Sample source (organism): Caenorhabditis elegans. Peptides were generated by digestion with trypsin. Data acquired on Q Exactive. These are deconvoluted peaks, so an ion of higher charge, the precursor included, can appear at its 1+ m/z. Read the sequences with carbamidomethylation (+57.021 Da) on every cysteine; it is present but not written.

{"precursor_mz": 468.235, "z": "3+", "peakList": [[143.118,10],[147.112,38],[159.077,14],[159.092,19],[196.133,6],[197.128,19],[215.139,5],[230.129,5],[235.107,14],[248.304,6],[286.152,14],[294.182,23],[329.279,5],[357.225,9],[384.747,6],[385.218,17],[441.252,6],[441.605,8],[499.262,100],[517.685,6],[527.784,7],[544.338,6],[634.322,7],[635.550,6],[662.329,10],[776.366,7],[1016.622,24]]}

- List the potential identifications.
  1. REVNYNWFFK (confidence 99%)

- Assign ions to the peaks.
  b4 499.262 | y1 147.112 | y2 294.182 | W immonium 159.092 | b3 385.218 | b2 286.152 | b5 662.329 | a3 357.225 | b6 776.366 | y3 441.252

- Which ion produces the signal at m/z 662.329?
  At m/z 662.329: b5, corresponding to the first 5 residues (REVNY), charge 1+.

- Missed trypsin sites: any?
  Cleavage was missed after R1, for a total of 1.